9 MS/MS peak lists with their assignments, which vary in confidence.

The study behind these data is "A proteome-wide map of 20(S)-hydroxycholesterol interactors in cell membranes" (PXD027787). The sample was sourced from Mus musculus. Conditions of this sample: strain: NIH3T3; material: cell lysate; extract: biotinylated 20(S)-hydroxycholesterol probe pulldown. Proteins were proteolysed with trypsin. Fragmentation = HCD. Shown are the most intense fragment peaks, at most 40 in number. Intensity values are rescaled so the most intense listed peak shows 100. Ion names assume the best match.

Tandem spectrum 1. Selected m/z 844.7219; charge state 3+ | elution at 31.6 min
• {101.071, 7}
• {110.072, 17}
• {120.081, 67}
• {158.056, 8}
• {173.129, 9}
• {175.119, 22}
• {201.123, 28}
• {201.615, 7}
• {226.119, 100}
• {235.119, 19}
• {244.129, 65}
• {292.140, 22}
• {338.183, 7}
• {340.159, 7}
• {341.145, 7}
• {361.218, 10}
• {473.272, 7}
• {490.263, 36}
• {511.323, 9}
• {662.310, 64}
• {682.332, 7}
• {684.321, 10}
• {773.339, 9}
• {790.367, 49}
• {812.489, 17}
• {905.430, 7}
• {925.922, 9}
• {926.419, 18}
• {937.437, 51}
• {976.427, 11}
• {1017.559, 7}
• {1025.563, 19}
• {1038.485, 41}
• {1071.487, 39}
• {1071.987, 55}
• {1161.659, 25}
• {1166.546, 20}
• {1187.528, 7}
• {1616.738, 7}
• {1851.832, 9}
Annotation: immonium Q 101.071 | immonium H 110.072 | immonium F 120.081 | y1 175.119 | b2-H2O 226.119 | HP internal 235.119 | b2 244.129 | PGH internal 292.140 | y3 361.218 | y4 490.263 | y6 662.310 | b6 682.332 | y7-NH3 773.339 | y7 790.367 | y16 2+ 925.922 | y16 2+ 13C 926.419 | y8 937.437 | y9 1038.485 | y19 2+ 1071.487 | y19 2+ 13C 1071.987 | y10 1166.546
Putative peptide: (carb)-SLFPGHPHSAYEQTFQGDESVR (0.90)
Precursor mass error: -1.1 ppm; Share of listed intensity explained: 78%; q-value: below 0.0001

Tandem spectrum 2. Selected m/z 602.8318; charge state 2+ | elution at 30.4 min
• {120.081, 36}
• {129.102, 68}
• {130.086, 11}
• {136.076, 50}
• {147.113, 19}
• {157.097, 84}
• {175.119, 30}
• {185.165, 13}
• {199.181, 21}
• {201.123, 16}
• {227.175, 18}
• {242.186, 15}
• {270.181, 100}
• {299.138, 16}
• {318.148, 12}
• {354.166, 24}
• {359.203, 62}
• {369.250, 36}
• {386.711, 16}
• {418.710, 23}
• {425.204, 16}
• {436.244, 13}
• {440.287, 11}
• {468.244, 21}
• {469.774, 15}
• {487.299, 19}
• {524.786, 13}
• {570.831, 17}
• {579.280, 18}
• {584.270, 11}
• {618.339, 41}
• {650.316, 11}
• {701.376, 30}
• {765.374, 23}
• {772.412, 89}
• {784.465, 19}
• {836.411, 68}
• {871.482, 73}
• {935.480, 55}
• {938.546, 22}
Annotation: a1 129.102 | b1 157.097 | y1 175.119 | a2 242.186 | b2 270.181 | VAM(ox) internal 318.148 | y3 359.203 | b3 369.250 | y7-CH4SO 2+ 386.711 | y7 2+ 418.710 | y8-CH4SO 2+ 436.244 | b4 440.287 | y8 2+ 468.244 | y4 487.299 | y9 2+ 524.786 | p-CH4SO 2+ 570.831 | y5 618.339 | y6-CH4SO 701.376 | y6 765.374 | y7-CH4SO 772.412 | y7 836.411 | y8-CH4SO 871.482 | y8 935.480
Putative peptide: (carb)-LIVAM(ox)MKPSR (0.85)
Precursor mass error: +1.9 ppm; Share of listed intensity explained: 73%; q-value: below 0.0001

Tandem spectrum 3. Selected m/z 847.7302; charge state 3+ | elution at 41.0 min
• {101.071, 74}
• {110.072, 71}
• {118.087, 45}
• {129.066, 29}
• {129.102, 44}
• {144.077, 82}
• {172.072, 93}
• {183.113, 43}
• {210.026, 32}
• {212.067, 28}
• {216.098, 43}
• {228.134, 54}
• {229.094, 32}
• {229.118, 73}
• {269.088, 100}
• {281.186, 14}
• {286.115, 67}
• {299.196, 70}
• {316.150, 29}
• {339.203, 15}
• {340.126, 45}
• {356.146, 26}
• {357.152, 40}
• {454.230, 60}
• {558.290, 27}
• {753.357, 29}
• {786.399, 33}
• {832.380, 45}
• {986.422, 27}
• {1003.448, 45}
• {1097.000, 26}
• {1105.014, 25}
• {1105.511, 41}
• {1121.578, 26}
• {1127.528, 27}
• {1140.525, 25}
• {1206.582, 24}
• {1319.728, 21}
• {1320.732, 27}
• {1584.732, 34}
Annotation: immonium Q 101.071 | immonium H 110.072 | y1 118.087 | GA internal 129.066 | a1 144.077 | b1 172.072 | b2-NH3 212.067 | SQ internal 216.098 | y2-H2O 228.134 | b2 229.094 | y2-NH3 229.118 | b3-NH3 269.088 | b3 286.115 | y3-NH3 316.150 | PLGA internal 339.203 | b4-NH3 340.126 | PEE internal 356.146 | b4 357.152 | PLGAD internal 454.230 | PEELFH internal 753.357 | y8 786.399 | b10-NH3 986.422 | b10 1003.448 | b21 2+ 1105.014 | b21 2+ 13C 1105.511
Putative peptide: (carb)-QGGASQSDKTPEELFHPLGADSQV (0.40)

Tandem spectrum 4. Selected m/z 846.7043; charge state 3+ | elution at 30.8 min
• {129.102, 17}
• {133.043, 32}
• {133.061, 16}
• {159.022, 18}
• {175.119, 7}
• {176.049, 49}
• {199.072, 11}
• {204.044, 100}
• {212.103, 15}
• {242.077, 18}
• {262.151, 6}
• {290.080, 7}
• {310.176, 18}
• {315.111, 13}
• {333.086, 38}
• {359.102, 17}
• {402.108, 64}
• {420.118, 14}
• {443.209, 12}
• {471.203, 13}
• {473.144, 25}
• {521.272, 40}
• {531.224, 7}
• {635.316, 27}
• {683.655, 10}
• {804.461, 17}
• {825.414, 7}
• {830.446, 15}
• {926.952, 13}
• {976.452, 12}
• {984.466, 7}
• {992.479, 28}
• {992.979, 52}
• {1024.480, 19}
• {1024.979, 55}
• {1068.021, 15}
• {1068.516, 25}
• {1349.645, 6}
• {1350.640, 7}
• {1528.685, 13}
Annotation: y1-H2O 129.102 | immonium C(cam) 133.043 | a1 176.049 | b1 204.044 | NP internal 212.103 | y2 310.176 | PGC(cam) internal 315.111 | b2 333.086 | b3-H2O 402.108 | b3 420.118 | PGC(cam)GV internal 471.203 | b4-H2O 473.144 | y4 521.272 | y5 635.316 | y17-CH4SO 2+ 992.479 | y17-CH4SO 2+ 13C 992.979 | y17 2+ 1024.480
Putative peptide: (carb)-C(cam)ESAPGC(cam)GVWQRPM(ox)IDNPNYK (0.35)

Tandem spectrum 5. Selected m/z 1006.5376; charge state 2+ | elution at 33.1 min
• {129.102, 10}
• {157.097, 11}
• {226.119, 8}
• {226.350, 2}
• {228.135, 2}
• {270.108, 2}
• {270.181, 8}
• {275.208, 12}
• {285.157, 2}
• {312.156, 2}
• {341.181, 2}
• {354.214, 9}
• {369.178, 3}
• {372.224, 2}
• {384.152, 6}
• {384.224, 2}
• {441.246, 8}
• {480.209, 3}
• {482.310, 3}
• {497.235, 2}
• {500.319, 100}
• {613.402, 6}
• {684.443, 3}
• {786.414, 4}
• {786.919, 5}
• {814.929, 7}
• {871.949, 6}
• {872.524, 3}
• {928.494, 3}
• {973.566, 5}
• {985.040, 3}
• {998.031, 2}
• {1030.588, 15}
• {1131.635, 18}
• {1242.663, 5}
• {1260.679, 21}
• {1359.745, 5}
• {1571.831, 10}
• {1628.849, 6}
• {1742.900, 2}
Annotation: a1 129.102 | b1 157.097 | PQ internal 226.119 | LN internal 228.135 | GPD internal 270.108 | b2 270.181 | y2 275.208 | LNG internal 285.157 | PDV internal 312.156 | PQK internal 354.214 | GPDV internal 369.178 | NGPD internal 384.152 | b3 384.224 | b4 441.246 | y4-H2O 482.310 | y4 500.319 | y5 613.402 | y6 684.443 | y15 2+ 786.414 | y15 2+ 13C 786.919 | y16 2+ 814.929 | y17 2+ 871.949 | y8 872.524 | y18 2+ 928.494 | y9 973.566 | p-NH3 2+ 998.031 | y10 1030.588 | y11 1131.635 | y12-H2O 1242.663 | y12 1260.679 | y13 1359.745 | y15 1571.831 | y16 1628.849 | y17 1742.900
Putative peptide: (carb)-LLNGPDVETGTSTAIPQKK (0.85)
Precursor mass error: +1.0 ppm; Share of listed intensity explained: 96%; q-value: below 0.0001

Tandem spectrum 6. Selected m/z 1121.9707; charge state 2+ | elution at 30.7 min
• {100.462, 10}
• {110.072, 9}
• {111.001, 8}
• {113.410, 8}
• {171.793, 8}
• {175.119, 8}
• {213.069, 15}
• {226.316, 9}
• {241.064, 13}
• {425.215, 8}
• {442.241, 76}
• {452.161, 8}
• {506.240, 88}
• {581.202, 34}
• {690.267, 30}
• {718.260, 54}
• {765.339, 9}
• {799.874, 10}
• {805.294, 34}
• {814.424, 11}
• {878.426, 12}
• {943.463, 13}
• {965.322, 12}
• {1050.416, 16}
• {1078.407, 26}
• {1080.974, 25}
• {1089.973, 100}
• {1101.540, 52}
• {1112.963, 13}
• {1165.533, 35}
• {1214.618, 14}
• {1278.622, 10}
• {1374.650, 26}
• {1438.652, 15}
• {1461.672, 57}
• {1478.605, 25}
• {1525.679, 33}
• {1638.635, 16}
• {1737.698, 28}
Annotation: immonium H 110.072 | y1 175.119 | a2 213.069 | b2 241.064 | y4-CH4SO 442.241 | b4 452.161 | y4 506.240 | b5 581.202 | a6 690.267 | b6 718.260 | y6 765.339 | b7 805.294 | y7-CH4SO 814.424 | y7 878.426 | y8-CH4SO 943.463 | b8 965.322 | a9 1050.416 | b9 1078.407 | p-CH4SO 2+ 1089.973 | y10-CH4SO 1101.540 | p-H2O 2+ 1112.963 | y10 1165.533 | y11-CH4SO 1214.618 | y11 1278.622 | y12-CH4SO 1374.650 | y12 1438.652 | b13 1478.605 | y13 1525.679 | b14 1638.635 | b15 1737.698
Putative peptide: C(pyrocam)PPNEHSC(cam)LGTELC(cam)VPM(ox)SR (0.70)

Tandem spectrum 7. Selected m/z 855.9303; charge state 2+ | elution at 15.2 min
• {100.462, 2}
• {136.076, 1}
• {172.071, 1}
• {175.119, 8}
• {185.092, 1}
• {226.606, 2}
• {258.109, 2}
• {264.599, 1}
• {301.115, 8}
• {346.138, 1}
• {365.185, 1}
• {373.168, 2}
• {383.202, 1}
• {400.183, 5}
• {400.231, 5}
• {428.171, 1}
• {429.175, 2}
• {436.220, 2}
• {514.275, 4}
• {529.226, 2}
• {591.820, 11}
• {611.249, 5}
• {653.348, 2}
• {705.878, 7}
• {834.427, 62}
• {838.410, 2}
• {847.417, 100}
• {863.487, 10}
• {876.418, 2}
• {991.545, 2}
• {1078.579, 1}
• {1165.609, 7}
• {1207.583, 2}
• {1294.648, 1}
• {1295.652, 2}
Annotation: b2 172.071 | y1 175.119 | b3 301.115 | y3-NH3 383.202 | b4 400.183 | y3 400.231 | y4 514.275 | b5 529.226 | y10 2+ 591.820 | y5-NH3 653.348 | y12 2+ 705.878 | p-NH3 2+ 847.417 | y7-NH3 863.487 | y8-NH3 991.545 | y9-NH3 1078.579 | y10-NH3 1165.609 | y11-NH3 1294.648 | y11-NH3 13C 1295.652
Putative peptide: (carb)-GAEVESSQPLRNPQR (0.90)
Precursor mass error: +0.9 ppm; Share of listed intensity explained: 66%; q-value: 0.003

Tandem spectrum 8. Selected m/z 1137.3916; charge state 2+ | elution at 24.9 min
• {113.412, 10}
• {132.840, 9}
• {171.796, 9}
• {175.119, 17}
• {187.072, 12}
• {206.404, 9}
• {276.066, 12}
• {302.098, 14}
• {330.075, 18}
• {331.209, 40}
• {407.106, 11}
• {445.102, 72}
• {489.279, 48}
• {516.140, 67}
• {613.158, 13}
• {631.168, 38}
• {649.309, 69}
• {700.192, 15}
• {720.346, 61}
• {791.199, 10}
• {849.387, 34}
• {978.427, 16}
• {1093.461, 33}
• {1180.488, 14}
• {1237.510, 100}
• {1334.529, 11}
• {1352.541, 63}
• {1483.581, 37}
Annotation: y1 175.119 | DA internal 187.072 | DC(cam) internal 276.066 | DAD internal 302.098 | b3 330.075 | y3 331.209 | DC(cam)M internal 407.106 | b4 445.102 | y5 489.279 | b5 516.140 | b6-H2O 613.158 | b6 631.168 | y6 649.309 | y7 720.346 | b7 791.199 | y8 849.387 | y9 978.427 | y10 1093.461 | y11 1180.488 | y12 1237.510 | y13-H2O 1334.529 | y13 1352.541 | y14 1483.581
Putative peptide: C(pyrocam)DADADC(cam)MDGSDEEAC(cam)GTGVR (0.70)

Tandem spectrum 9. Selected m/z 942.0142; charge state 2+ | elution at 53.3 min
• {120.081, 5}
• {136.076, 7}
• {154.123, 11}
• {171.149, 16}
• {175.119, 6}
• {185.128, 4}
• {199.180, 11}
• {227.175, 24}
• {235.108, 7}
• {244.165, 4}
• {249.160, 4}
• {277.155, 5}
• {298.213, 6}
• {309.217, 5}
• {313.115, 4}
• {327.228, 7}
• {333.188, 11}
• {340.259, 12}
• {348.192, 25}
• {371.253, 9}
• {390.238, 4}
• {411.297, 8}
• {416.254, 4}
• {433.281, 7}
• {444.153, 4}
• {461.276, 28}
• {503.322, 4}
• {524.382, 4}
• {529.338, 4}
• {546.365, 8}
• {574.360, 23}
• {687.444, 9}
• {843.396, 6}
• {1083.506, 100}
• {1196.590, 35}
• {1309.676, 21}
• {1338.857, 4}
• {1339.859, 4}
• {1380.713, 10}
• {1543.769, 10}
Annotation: immonium Y 136.076 | y1 175.119 | AI internal 185.128 | a2 199.180 | b2 227.175 | YA internal 235.108 | IY-CO internal 249.160 | IY internal 277.155 | AIL internal 298.213 | y3 333.188 | b3 340.259 | IYA internal 348.192 | LIY internal 390.238 | LIYA internal 461.276 | b4 503.322 | a5 546.365 | b5 574.360 | b6 687.444 | y11 1083.506 | y12 1196.590 | y13 1309.676 | y14 1380.713 | y15 1543.769
Putative peptide: LLIYAILPD(-h2o)GEVVGDSAR (0.15); or LLIYAILPDGEVVGD(-h2o)SAR (0.15); or LLIYAILPDGE(-h2o)VVGDSAR (0.10)
The site of the modification is ambiguous.